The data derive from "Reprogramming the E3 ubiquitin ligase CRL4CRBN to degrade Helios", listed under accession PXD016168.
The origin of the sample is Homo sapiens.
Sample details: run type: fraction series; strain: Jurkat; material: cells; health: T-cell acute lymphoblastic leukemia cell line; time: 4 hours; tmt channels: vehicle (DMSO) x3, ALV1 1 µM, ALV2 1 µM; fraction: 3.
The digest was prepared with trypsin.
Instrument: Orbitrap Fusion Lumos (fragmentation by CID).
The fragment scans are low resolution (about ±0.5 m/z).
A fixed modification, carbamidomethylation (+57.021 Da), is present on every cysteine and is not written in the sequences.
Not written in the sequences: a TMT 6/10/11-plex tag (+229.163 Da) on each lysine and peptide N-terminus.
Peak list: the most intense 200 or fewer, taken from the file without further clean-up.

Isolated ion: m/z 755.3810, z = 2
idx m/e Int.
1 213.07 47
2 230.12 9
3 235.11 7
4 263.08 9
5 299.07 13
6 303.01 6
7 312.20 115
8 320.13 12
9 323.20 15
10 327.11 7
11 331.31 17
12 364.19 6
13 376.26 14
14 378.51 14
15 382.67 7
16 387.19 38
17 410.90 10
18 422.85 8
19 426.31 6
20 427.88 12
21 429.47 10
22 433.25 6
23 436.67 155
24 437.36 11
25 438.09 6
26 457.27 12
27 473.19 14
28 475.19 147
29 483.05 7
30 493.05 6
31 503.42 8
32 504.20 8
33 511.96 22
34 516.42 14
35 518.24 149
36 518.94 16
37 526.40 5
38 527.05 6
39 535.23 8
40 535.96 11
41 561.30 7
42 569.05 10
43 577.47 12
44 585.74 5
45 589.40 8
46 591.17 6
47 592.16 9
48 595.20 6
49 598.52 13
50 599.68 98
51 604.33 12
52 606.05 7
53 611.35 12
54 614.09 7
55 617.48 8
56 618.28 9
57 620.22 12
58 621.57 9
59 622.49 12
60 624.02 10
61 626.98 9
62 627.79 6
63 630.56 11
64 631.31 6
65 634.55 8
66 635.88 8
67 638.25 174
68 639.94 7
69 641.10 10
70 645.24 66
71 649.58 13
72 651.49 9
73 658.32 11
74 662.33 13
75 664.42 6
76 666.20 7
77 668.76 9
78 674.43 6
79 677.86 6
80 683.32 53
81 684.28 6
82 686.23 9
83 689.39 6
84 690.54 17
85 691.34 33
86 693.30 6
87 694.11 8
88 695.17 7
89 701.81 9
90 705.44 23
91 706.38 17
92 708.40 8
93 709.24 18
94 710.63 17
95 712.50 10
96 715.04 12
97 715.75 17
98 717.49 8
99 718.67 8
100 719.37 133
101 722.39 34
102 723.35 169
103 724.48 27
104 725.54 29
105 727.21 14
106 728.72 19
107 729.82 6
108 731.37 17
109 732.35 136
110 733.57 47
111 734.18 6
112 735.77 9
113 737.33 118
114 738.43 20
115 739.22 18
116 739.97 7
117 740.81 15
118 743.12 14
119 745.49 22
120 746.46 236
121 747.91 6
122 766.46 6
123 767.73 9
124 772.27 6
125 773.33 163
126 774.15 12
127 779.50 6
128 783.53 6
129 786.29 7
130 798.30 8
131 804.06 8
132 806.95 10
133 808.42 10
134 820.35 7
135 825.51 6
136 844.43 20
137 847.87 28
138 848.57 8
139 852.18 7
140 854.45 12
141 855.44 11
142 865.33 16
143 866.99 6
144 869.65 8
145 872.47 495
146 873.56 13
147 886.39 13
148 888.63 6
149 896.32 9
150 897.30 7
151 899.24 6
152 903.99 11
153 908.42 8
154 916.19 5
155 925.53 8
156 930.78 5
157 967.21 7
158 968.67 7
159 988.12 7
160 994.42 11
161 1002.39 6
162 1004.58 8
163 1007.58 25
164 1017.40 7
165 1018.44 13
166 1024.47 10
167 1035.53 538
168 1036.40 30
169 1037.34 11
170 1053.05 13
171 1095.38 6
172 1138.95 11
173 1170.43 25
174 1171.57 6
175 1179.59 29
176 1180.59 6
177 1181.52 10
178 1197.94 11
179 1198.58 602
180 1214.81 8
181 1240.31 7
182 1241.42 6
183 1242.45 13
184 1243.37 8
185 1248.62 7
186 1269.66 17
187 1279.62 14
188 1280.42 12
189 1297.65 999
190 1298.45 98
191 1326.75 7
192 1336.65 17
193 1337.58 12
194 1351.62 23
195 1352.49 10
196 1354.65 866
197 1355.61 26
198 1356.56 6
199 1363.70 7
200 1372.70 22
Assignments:
ion	m/z
y2 +GH	213.07
y3 +V	312.20
y4 +Y	475.19
y5 +Y	638.25
y6 +V	737.33
y10	1179.59
b4	645.24
b5 +Q	773.33
b6 +V	872.47
b7 +Y	1035.53
b8 +Y	1198.58
b9 +V	1297.65
b10 +G	1354.65
y6-H2O	719.37
a7	1007.58
prec-H2O²⁺	746.46
y6 M+1	738.43
b5 M+1	774.15
b6 M+1	873.56
b7 M+1	1036.40
b9 M+1	1298.45
b10 M+1	1355.61
Rank 1: TGQEQVYYVGH
Reliability: 0.99
Competing matches: none in contention
PTMs: only the fixed ones
Protein match: Lysosomal acid lipase/cholesteryl ester hydrolase (LIPA, P38571)
Organism: Homo sapiens